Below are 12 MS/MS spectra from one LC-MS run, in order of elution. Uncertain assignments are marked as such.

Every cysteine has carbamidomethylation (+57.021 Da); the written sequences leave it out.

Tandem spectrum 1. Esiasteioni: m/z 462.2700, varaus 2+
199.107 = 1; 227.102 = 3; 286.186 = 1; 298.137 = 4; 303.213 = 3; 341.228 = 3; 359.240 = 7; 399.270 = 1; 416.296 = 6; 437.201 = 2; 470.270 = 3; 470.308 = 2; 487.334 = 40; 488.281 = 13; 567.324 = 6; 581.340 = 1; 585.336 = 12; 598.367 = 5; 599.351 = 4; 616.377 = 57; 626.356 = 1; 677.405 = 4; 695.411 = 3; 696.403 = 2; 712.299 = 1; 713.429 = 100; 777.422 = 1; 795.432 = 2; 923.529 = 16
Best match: [-18.0106]-EVPEAIRK
Estimated probability: 75%
Other possibilities: something else (25%)
Matched peaks:
199.107 = 1 <internal-PE-28>; 227.102 = 3 <internal-PE>; 286.186 = 1 <y2-17>; 298.137 = 4 <internal-PEA>; 303.213 = 3 <y2>; 341.228 = 3 <internal-AIR>; 359.240 = 7 <none>; 399.270 = 1 <y3-17>; 416.296 = 6 <y3>; 437.201 = 2 <b4>; 470.270 = 3 <internal-EAIR>; 470.308 = 2 <y4-17>; 487.334 = 40 <y4>; 488.281 = 13 <none>; 567.324 = 6 <internal-PEAIR>; 581.340 = 1 <none>; 585.336 = 12 <none>; 598.367 = 5 <y5-18>; 599.351 = 4 <y5-17>; 616.377 = 57 <y5>; 626.356 = 1 <none>; 677.405 = 4 <none>; 695.411 = 3 <y6-18>; 696.403 = 2 <y6-17>; 712.299 = 1 <none>; 713.429 = 100 <y6>; 777.422 = 1 <b7>; 795.432 = 2 <none>; 923.529 = 16 <p>

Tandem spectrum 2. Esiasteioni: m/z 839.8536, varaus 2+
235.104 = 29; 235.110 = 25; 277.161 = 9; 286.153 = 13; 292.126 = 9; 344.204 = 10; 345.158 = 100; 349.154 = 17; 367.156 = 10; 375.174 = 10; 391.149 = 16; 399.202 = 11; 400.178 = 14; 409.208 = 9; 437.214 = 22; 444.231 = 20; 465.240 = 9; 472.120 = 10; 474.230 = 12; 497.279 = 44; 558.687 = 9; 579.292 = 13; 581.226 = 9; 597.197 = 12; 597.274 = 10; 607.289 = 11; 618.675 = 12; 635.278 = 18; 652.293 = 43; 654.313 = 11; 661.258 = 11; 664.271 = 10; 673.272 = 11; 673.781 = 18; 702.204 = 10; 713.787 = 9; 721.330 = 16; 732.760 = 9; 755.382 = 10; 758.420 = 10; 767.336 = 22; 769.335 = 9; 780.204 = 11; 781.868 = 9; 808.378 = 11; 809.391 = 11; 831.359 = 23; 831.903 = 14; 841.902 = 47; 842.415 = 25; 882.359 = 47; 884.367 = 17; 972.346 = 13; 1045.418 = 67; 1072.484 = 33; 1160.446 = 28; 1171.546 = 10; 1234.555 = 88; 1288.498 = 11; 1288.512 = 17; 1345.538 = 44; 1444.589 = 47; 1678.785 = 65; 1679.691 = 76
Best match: AYVGGADYN[+0.9840]DSQFDR
Estimated probability: 98%
Other possibilities: n/a
Matched peaks:
235.104 = 29 <none>; 235.110 = 25 <b2>; 277.161 = 9 <none>; 286.153 = 13 <none>; 292.126 = 9 <none>; 344.204 = 10 <none>; 345.158 = 100 <none>; 349.154 = 17 <none>; 367.156 = 10 <none>; 375.174 = 10 <none>; 391.149 = 16 <none>; 399.202 = 11 <none>; 400.178 = 14 <none>; 409.208 = 9 <none>; 437.214 = 22 <y3>; 444.231 = 20 <none>; 465.240 = 9 <none>; 472.120 = 10 <none>; 474.230 = 12 <none>; 497.279 = 44 <none>; 558.687 = 9 <none>; 579.292 = 13 <none>; 581.226 = 9 <none>; 597.197 = 12 <none>; 597.274 = 10 <none>; 607.289 = 11 <none>; 618.675 = 12 <none>; 635.278 = 18 <y5-17>; 652.293 = 43 <y5>; 654.313 = 11 <none>; 661.258 = 11 <none>; 664.271 = 10 <y12-18^2+>; 673.272 = 11 <y12^2+>; 673.781 = 18 <none>; 702.204 = 10 <none>; 713.787 = 9 <y13-18^2+>; 721.330 = 16 <none>; 732.760 = 9 <none>; 755.382 = 10 <none>; 758.420 = 10 <none>; 767.336 = 22 <y6>; 769.335 = 9 <none>; 780.204 = 11 <none>; 781.868 = 9 <none>; 808.378 = 11 <none>; 809.391 = 11 <none>; 831.359 = 23 <none>; 831.903 = 14 <none>; 841.902 = 47 <none>; 842.415 = 25 <none>; 882.359 = 47 <y7>; 884.367 = 17 <none>; 972.346 = 13 <none>; 1045.418 = 67 <y8>; 1072.484 = 33 <none>; 1160.446 = 28 <y9>; 1171.546 = 10 <none>; 1234.555 = 88 <none>; 1288.498 = 11 <none>; 1288.512 = 17 <y11>; 1345.538 = 44 <y12>; 1444.589 = 47 <y13>; 1678.785 = 65 <none>; 1679.691 = 76 <none>

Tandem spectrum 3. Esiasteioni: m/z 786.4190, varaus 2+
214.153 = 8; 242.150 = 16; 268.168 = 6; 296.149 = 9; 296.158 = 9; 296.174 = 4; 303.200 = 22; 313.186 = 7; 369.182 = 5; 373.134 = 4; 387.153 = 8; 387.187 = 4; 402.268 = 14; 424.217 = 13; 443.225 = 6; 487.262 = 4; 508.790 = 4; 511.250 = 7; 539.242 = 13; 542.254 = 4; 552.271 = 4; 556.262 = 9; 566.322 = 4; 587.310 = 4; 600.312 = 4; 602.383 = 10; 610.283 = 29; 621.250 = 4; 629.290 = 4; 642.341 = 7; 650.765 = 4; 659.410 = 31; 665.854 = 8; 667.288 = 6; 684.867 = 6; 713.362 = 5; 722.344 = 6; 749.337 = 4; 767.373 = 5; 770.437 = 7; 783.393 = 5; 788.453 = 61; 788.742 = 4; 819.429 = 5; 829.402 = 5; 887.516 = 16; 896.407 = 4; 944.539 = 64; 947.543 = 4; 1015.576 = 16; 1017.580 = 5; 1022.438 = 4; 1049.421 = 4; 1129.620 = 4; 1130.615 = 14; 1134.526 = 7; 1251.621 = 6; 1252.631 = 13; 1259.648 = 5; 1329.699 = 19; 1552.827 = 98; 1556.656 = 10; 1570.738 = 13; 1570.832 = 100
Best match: QIAEN[+0.9840]AGVEGSIVVGK
Estimated probability: 75%
Other possibilities: QIAENAGVEGSIVVGK as its M+1 isotope (25%)
Matched peaks (top candidate):
214.153 = 8 <a2>; 242.150 = 16 <b2>; 268.168 = 6 <none>; 296.149 = 9 <none>; 296.158 = 9 <b3-17>; 296.174 = 4 <none>; 303.200 = 22 <y3>; 313.186 = 7 <b3>; 369.182 = 5 <none>; 373.134 = 4 <internal-EN[+0.9840]AG>; 387.153 = 8 <internal-AEN[+0.9840]A>; 387.187 = 4 <internal-EGSI>; 402.268 = 14 <y4>; 424.217 = 13 <b4-18>; 443.225 = 6 <none>; 487.262 = 4 <none>; 508.790 = 4 <none>; 511.250 = 7 <none>; 539.242 = 13 <b5-18>; 542.254 = 4 <none>; 552.271 = 4 <none>; 556.262 = 9 <none>; 566.322 = 4 <none>; 587.310 = 4 <none>; 600.312 = 4 <none>; 602.383 = 10 <y6>; 610.283 = 29 <b6-18>; 621.250 = 4 <none>; 629.290 = 4 <none>; 642.341 = 7 <none>; 650.765 = 4 <none>; 659.410 = 31 <y7>; 665.854 = 8 <y14^2+>; 667.288 = 6 <none>; 684.867 = 6 <none>; 713.362 = 5 <none>; 722.344 = 6 <none>; 749.337 = 4 <none>; 767.373 = 5 <none>; 770.437 = 7 <y8-18>; 783.393 = 5 <none>; 788.453 = 61 <y8>; 788.742 = 4 <none>; 819.429 = 5 <none>; 829.402 = 5 <none>; 887.516 = 16 <y9>; 896.407 = 4 <b9-17>; 944.539 = 64 <y10>; 947.543 = 4 <none>; 1015.576 = 16 <y11>; 1017.580 = 5 <none>; 1022.438 = 4 <none>; 1049.421 = 4 <none>; 1129.620 = 4 <none>; 1130.615 = 14 <y12>; 1134.526 = 7 <none>; 1251.621 = 6 <b13-18>; 1252.631 = 13 <none>; 1259.648 = 5 <y13>; 1329.699 = 19 <none>; 1552.827 = 98 <none>; 1556.656 = 10 <none>; 1570.738 = 13 <none>; 1570.832 = 100 <none>

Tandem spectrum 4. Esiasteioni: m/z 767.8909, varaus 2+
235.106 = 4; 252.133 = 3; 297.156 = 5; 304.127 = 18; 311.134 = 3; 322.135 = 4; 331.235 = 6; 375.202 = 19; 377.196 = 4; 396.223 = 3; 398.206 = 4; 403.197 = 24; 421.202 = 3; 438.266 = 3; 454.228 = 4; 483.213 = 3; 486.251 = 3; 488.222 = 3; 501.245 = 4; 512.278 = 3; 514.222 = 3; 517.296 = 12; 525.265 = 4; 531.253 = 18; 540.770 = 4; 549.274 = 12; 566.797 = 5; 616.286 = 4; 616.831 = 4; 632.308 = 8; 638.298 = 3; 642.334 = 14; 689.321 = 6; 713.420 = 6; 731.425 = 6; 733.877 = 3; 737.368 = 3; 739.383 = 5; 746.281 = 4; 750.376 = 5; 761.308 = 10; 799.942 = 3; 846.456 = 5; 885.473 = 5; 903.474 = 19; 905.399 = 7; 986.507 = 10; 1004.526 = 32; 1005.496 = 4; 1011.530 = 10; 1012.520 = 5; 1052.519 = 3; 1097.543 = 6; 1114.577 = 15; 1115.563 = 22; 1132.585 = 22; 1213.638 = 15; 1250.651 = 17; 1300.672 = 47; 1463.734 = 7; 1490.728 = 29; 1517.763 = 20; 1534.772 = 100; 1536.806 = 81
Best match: unidentified

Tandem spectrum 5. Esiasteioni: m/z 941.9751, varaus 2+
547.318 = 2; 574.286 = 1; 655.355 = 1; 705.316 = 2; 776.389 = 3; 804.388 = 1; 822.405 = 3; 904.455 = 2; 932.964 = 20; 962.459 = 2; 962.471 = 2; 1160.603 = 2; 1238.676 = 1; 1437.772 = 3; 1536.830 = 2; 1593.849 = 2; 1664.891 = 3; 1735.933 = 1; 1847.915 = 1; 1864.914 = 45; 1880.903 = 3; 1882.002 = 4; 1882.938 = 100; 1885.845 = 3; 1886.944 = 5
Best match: QGAVTHEVVWGGDASITR
Estimated probability: 90%
Other possibilities: n/a
Matched peaks:
547.318 = 2 <y5>; 574.286 = 1 <b11-17^2+>; 655.355 = 1 <none>; 705.316 = 2 <none>; 776.389 = 3 <y8>; 804.388 = 1 <b16^2+>; 822.405 = 3 <b8>; 904.455 = 2 <b9-17>; 932.964 = 20 <p-18^2+>; 962.459 = 2 <none>; 962.471 = 2 <y9>; 1160.603 = 2 <y11>; 1238.676 = 1 <none>; 1437.772 = 3 <none>; 1536.830 = 2 <none>; 1593.849 = 2 <none>; 1664.891 = 3 <none>; 1735.933 = 1 <none>; 1847.915 = 1 <none>; 1864.914 = 45 <none>; 1880.903 = 3 <none>; 1882.002 = 4 <none>; 1882.938 = 100 <p>; 1885.845 = 3 <none>; 1886.944 = 5 <none>

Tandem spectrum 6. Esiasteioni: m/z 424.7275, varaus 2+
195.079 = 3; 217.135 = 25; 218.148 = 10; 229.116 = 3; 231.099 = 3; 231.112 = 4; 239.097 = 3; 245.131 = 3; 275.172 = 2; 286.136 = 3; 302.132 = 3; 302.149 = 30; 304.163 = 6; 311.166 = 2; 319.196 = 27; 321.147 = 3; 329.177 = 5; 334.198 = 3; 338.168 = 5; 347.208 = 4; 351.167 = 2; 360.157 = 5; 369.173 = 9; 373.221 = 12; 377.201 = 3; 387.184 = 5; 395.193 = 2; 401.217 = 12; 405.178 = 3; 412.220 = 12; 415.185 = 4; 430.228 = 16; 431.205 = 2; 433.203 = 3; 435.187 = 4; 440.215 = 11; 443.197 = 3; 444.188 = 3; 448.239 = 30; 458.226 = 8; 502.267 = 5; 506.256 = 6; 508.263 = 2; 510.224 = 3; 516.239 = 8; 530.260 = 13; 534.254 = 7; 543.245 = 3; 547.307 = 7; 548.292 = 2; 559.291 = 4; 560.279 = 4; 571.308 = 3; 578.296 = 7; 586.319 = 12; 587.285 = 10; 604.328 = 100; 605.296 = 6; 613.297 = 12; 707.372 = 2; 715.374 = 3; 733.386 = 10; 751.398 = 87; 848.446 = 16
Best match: PFGVETAK
Estimated probability: 99%
Other possibilities: n/a
Matched peaks:
195.079 = 3 <none>; 217.135 = 25 <a2>; 218.148 = 10 <y2>; 229.116 = 3 <internal-VE>; 231.099 = 3 <internal-ET>; 231.112 = 4 <none>; 239.097 = 3 <none>; 245.131 = 3 <b2>; 275.172 = 2 <none>; 286.136 = 3 <none>; 302.132 = 3 <internal-ETA>; 302.149 = 30 <b3>; 304.163 = 6 <internal-FGV>; 311.166 = 2 <none>; 319.196 = 27 <y3>; 321.147 = 3 <none>; 329.177 = 5 <none>; 334.198 = 3 <none>; 338.168 = 5 <none>; 347.208 = 4 <none>; 351.167 = 2 <none>; 360.157 = 5 <none>; 369.173 = 9 <none>; 373.221 = 12 <a4>; 377.201 = 3 <none>; 387.184 = 5 <internal-GVET>; 395.193 = 2 <none>; 401.217 = 12 <b4>; 405.178 = 3 <none>; 412.220 = 12 <none>; 415.185 = 4 <none>; 430.228 = 16 <y4-18>; 431.205 = 2 <none>; 433.203 = 3 <none>; 435.187 = 4 <none>; 440.215 = 11 <none>; 443.197 = 3 <none>; 444.188 = 3 <none>; 448.239 = 30 <y4>; 458.226 = 8 <none>; 502.267 = 5 <a5>; 506.256 = 6 <none>; 508.263 = 2 <none>; 510.224 = 3 <none>; 516.239 = 8 <none>; 530.260 = 13 <b5>; 534.254 = 7 <none>; 543.245 = 3 <none>; 547.307 = 7 <y5>; 548.292 = 2 <none>; 559.291 = 4 <none>; 560.279 = 4 <none>; 571.308 = 3 <none>; 578.296 = 7 <none>; 586.319 = 12 <y6-18>; 587.285 = 10 <none>; 604.328 = 100 <y6>; 605.296 = 6 <none>; 613.297 = 12 <b6-18>; 707.372 = 2 <none>; 715.374 = 3 <none>; 733.386 = 10 <y7-18>; 751.398 = 87 <y7>; 848.446 = 16 <p>

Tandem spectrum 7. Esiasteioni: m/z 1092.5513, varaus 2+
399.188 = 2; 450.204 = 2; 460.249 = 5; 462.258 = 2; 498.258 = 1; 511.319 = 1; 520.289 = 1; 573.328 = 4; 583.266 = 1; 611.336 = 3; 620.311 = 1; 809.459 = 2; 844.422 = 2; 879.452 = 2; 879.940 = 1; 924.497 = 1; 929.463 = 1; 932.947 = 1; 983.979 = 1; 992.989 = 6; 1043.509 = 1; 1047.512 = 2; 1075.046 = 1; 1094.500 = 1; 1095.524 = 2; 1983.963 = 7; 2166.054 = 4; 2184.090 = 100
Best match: VTPEAIGDYVAGSN[+0.9840]HVLPTSR
Estimated probability: 85%
Other possibilities: something else (15%)
Matched peaks:
399.188 = 2 <none>; 450.204 = 2 <none>; 460.249 = 5 <y4>; 462.258 = 2 <none>; 498.258 = 1 <b5>; 511.319 = 1 <none>; 520.289 = 1 <none>; 573.328 = 4 <y5>; 583.266 = 1 <none>; 611.336 = 3 <b6>; 620.311 = 1 <none>; 809.459 = 2 <y7>; 844.422 = 2 <none>; 879.452 = 2 <y17^2+>; 879.940 = 1 <none>; 924.497 = 1 <y8>; 929.463 = 1 <none>; 932.947 = 1 <none>; 983.979 = 1 <y19-17^2+>; 992.989 = 6 <none>; 1043.509 = 1 <none>; 1047.512 = 2 <none>; 1075.046 = 1 <none>; 1094.500 = 1 <none>; 1095.524 = 2 <none>; 1983.963 = 7 <y19>; 2166.054 = 4 <none>; 2184.090 = 100 <p>

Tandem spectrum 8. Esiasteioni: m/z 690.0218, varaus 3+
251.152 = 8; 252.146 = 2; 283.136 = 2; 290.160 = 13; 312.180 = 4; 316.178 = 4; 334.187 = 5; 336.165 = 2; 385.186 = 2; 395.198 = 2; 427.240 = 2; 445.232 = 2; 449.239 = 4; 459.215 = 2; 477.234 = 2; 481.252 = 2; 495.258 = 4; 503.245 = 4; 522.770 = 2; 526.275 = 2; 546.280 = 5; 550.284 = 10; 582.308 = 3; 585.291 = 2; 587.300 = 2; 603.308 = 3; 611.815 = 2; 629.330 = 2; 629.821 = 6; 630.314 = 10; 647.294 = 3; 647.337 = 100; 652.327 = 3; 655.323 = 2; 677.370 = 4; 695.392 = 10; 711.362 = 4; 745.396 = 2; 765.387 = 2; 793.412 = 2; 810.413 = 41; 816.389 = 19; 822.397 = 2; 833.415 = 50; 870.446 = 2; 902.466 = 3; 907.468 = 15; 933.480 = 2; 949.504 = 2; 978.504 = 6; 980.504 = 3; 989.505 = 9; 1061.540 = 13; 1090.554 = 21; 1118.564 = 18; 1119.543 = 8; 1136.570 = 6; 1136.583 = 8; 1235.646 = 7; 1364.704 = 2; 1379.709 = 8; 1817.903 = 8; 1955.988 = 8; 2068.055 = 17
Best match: IHT[-18.0106]FTIDPATGVWPTHHR
Estimated probability: 85%
Other possibilities: something else (15%)
Matched peaks:
251.152 = 8 <b2>; 252.146 = 2 <none>; 283.136 = 2 <none>; 290.160 = 13 <none>; 312.180 = 4 <y2>; 316.178 = 4 <b3-18>; 334.187 = 5 <b3>; 336.165 = 2 <internal-PTH>; 385.186 = 2 <internal-WPT>; 395.198 = 2 <none>; 427.240 = 2 <none>; 445.232 = 2 <b8-18^2+>; 449.239 = 4 <y3>; 459.215 = 2 <none>; 477.234 = 2 <internal-FTID>; 481.252 = 2 <b4>; 495.258 = 4 <y8^2+>; 503.245 = 4 <none>; 522.770 = 2 <none>; 526.275 = 2 <none>; 546.280 = 5 <none>; 550.284 = 10 <y4>; 582.308 = 3 <b5>; 585.291 = 2 <none>; 587.300 = 2 <none>; 603.308 = 3 <none>; 611.815 = 2 <none>; 629.330 = 2 <y5-18>; 629.821 = 6 <y11^2+>; 630.314 = 10 <y5-17>; 647.294 = 3 <none>; 647.337 = 100 <y5>; 652.327 = 3 <y17^3+>; 655.323 = 2 <none>; 677.370 = 4 <b6-18>; 695.392 = 10 <b6>; 711.362 = 4 <b13^2+>; 745.396 = 2 <none>; 765.387 = 2 <none>; 793.412 = 2 <none>; 810.413 = 41 <b7>; 816.389 = 19 <y6-17>; 822.397 = 2 <none>; 833.415 = 50 <y6>; 870.446 = 2 <none>; 902.466 = 3 <none>; 907.468 = 15 <b8>; 933.480 = 2 <none>; 949.504 = 2 <none>; 978.504 = 6 <b9>; 980.504 = 3 <none>; 989.505 = 9 <y8>; 1061.540 = 13 <b10-18>; 1090.554 = 21 <y9>; 1118.564 = 18 <b11-18>; 1119.543 = 8 <none>; 1136.570 = 6 <b11>; 1136.583 = 8 <none>; 1235.646 = 7 <b12>; 1364.704 = 2 <none>; 1379.709 = 8 <none>; 1817.903 = 8 <y16>; 1955.988 = 8 <none>; 2068.055 = 17 <p>

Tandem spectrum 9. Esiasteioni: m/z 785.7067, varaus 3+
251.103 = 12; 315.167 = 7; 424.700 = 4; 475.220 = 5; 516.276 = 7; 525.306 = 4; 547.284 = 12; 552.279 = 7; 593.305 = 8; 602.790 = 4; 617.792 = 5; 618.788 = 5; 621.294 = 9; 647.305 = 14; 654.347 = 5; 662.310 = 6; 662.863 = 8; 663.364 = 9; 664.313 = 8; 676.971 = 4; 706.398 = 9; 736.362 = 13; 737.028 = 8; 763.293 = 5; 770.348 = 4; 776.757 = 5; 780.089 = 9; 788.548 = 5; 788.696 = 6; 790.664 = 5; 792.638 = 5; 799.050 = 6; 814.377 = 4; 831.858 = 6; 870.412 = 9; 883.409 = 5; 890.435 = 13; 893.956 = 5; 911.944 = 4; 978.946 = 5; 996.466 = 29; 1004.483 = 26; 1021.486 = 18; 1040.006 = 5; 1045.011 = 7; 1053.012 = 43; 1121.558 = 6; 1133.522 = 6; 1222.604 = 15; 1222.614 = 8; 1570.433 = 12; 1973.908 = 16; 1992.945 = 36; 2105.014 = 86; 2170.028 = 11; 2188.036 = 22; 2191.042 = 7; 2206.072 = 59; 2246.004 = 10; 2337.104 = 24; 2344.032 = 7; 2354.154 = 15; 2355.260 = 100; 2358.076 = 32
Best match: DAGVIHIDGGSVTNEDKPADLTM
Estimated probability: 90%
Other possibilities: n/a
Matched peaks:
251.103 = 12 <y2>; 315.167 = 7 <internal-VTN>; 424.700 = 4 <none>; 475.220 = 5 <none>; 516.276 = 7 <none>; 525.306 = 4 <none>; 547.284 = 12 <none>; 552.279 = 7 <b12-18^2+>; 593.305 = 8 <b6>; 602.790 = 4 <b13-18^2+>; 617.792 = 5 <y11^2+>; 618.788 = 5 <none>; 621.294 = 9 <none>; 647.305 = 14 <y6>; 654.347 = 5 <none>; 662.310 = 6 <none>; 662.863 = 8 <none>; 663.364 = 9 <none>; 664.313 = 8 <none>; 676.971 = 4 <none>; 706.398 = 9 <b7>; 736.362 = 13 <none>; 737.028 = 8 <none>; 763.293 = 5 <none>; 770.348 = 4 <none>; 776.757 = 5 <none>; 780.089 = 9 <none>; 788.548 = 5 <none>; 788.696 = 6 <none>; 790.664 = 5 <none>; 792.638 = 5 <none>; 799.050 = 6 <none>; 814.377 = 4 <none>; 831.858 = 6 <none>; 870.412 = 9 <none>; 883.409 = 5 <none>; 890.435 = 13 <y8>; 893.956 = 5 <none>; 911.944 = 4 <none>; 978.946 = 5 <none>; 996.466 = 29 <b20^2+>; 1004.483 = 26 <b11-18>; 1021.486 = 18 <none>; 1040.006 = 5 <none>; 1045.011 = 7 <none>; 1053.012 = 43 <b21^2+>; 1121.558 = 6 <b12>; 1133.522 = 6 <y10>; 1222.604 = 15 <b13>; 1222.614 = 8 <none>; 1570.433 = 12 <none>; 1973.908 = 16 <b20-18>; 1992.945 = 36 <none>; 2105.014 = 86 <b21>; 2170.028 = 11 <none>; 2188.036 = 22 <b22-18>; 2191.042 = 7 <none>; 2206.072 = 59 <b22>; 2246.004 = 10 <none>; 2337.104 = 24 <none>; 2344.032 = 7 <none>; 2354.154 = 15 <none>; 2355.260 = 100 <none>; 2358.076 = 32 <none>

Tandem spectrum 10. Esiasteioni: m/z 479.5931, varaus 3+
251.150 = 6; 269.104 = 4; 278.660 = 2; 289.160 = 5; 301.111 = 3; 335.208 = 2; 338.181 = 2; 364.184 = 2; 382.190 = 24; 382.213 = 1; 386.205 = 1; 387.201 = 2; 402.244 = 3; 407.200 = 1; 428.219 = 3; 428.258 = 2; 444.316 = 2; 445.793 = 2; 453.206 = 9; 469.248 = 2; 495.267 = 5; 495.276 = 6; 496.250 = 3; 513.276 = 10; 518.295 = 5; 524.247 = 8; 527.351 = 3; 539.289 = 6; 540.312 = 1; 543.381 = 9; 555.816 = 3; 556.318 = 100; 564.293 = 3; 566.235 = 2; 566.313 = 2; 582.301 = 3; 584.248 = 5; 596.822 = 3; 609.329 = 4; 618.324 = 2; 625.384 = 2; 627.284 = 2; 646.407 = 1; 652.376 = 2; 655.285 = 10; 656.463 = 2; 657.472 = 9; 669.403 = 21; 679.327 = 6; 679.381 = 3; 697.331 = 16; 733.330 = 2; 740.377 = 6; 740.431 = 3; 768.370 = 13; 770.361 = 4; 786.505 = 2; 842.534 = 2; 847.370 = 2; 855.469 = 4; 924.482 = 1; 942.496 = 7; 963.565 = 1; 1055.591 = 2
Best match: LMHISDALAT[-18.0106]LNR
Estimated probability: 90%
Other possibilities: n/a
Matched peaks:
251.150 = 6 <internal-HI>; 269.104 = 4 <internal-MH>; 278.660 = 2 <y5^2+>; 289.160 = 5 <y2>; 301.111 = 3 <none>; 335.208 = 2 <y6^2+>; 338.181 = 2 <internal-HIS>; 364.184 = 2 <b3-18>; 382.190 = 24 <b3>; 382.213 = 1 <none>; 386.205 = 1 <none>; 387.201 = 2 <none>; 402.244 = 3 <y3>; 407.200 = 1 <none>; 428.219 = 3 <none>; 428.258 = 2 <none>; 444.316 = 2 <none>; 445.793 = 2 <none>; 453.206 = 9 <internal-HISD>; 469.248 = 2 <none>; 495.267 = 5 <none>; 495.276 = 6 <b4>; 496.250 = 3 <none>; 513.276 = 10 <none>; 518.295 = 5 <none>; 524.247 = 8 <none>; 527.351 = 3 <none>; 539.289 = 6 <y5-17>; 540.312 = 1 <none>; 543.381 = 9 <none>; 555.816 = 3 <none>; 556.318 = 100 <y5>; 564.293 = 3 <b5-18>; 566.235 = 2 <none>; 566.313 = 2 <none>; 582.301 = 3 <b5>; 584.248 = 5 <none>; 596.822 = 3 <y11^2+>; 609.329 = 4 <none>; 618.324 = 2 <none>; 625.384 = 2 <none>; 627.284 = 2 <none>; 646.407 = 1 <none>; 652.376 = 2 <y6-17>; 655.285 = 10 <none>; 656.463 = 2 <none>; 657.472 = 9 <none>; 669.403 = 21 <y6>; 679.327 = 6 <b6-18>; 679.381 = 3 <none>; 697.331 = 16 <b6>; 733.330 = 2 <none>; 740.377 = 6 <a7>; 740.431 = 3 <y7>; 768.370 = 13 <b7>; 770.361 = 4 <none>; 786.505 = 2 <none>; 842.534 = 2 <none>; 847.370 = 2 <none>; 855.469 = 4 <y8>; 924.482 = 1 <y9-18>; 942.496 = 7 <y9>; 963.565 = 1 <none>; 1055.591 = 2 <y10>

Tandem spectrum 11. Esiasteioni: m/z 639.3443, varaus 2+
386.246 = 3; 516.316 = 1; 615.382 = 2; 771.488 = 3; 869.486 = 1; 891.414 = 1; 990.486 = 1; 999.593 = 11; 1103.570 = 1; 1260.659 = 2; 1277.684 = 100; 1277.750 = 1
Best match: YDLDRVEVLR
Estimated probability: 99%
Other possibilities: n/a
Matched peaks:
386.246 = 3 <y6^2+>; 516.316 = 1 <y4>; 615.382 = 2 <y5>; 771.488 = 3 <y6>; 869.486 = 1 <y7-17>; 891.414 = 1 <b7>; 990.486 = 1 <b8>; 999.593 = 11 <y8>; 1103.570 = 1 <b9>; 1260.659 = 2 <none>; 1277.684 = 100 <p>; 1277.750 = 1 <none>

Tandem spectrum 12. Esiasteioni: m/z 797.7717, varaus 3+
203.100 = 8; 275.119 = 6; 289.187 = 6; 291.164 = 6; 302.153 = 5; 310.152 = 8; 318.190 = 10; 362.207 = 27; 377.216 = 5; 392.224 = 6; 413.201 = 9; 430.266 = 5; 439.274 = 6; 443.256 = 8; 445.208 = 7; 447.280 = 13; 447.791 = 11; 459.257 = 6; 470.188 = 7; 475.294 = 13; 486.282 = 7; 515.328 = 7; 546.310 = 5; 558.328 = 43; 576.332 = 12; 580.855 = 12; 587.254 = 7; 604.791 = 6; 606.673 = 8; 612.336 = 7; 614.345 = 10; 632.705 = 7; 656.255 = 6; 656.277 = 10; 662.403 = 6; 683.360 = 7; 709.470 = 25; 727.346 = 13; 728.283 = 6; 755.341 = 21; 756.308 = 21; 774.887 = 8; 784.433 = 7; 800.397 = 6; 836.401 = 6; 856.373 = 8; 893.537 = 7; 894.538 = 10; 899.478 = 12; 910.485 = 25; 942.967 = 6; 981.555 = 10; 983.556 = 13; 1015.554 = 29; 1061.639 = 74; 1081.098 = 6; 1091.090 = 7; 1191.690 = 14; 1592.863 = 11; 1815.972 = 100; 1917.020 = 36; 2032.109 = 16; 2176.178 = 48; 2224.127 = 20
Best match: TLFLTPAN[+0.9840]GEWVPAPSPVLRPK
Estimated probability: 80%
Other possibilities: something else (20%)
Matched peaks:
203.100 = 8 <none>; 275.119 = 6 <none>; 289.187 = 6 <none>; 291.164 = 6 <none>; 302.153 = 5 <none>; 310.152 = 8 <none>; 318.190 = 10 <none>; 362.207 = 27 <b3>; 377.216 = 5 <none>; 392.224 = 6 <none>; 413.201 = 9 <none>; 430.266 = 5 <none>; 439.274 = 6 <none>; 443.256 = 8 <none>; 445.208 = 7 <none>; 447.280 = 13 <y8^2+>; 447.791 = 11 <none>; 459.257 = 6 <internal-FLTP>; 470.188 = 7 <internal-PAN[+0.9840]GE>; 475.294 = 13 <b4>; 486.282 = 7 <none>; 515.328 = 7 <none>; 546.310 = 5 <none>; 558.328 = 43 <b5-18>; 576.332 = 12 <b5>; 580.855 = 12 <y11^2+>; 587.254 = 7 <none>; 604.791 = 6 <none>; 606.673 = 8 <none>; 612.336 = 7 <none>; 614.345 = 10 <none>; 632.705 = 7 <none>; 656.255 = 6 <none>; 656.277 = 10 <none>; 662.403 = 6 <none>; 683.360 = 7 <none>; 709.470 = 25 <y6>; 727.346 = 13 <none>; 728.283 = 6 <none>; 755.341 = 21 <none>; 756.308 = 21 <none>; 774.887 = 8 <none>; 784.433 = 7 <none>; 800.397 = 6 <none>; 836.401 = 6 <none>; 856.373 = 8 <none>; 893.537 = 7 <none>; 894.538 = 10 <none>; 899.478 = 12 <y17-18^2+>; 910.485 = 25 <none>; 942.967 = 6 <none>; 981.555 = 10 <none>; 983.556 = 13 <none>; 1015.554 = 29 <y19^2+>; 1061.639 = 74 <y10>; 1081.098 = 6 <none>; 1091.090 = 7 <none>; 1191.690 = 14 <none>; 1592.863 = 11 <none>; 1815.972 = 100 <y17>; 1917.020 = 36 <y18>; 2032.109 = 16 <none>; 2176.178 = 48 <none>; 2224.127 = 20 <none>

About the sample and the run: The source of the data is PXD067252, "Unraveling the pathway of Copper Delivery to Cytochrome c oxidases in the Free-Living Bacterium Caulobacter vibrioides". Origin (species): Caulobacter vibrioides NA1000. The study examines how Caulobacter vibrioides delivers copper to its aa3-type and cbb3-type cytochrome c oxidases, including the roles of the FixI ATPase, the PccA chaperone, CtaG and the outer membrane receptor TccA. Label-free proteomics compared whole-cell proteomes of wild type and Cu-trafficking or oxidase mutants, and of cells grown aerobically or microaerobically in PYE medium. Recorded for this sample: strain: NA1000; material: whole cells. Digested with trypsin. Data acquired on timsTOF Pro.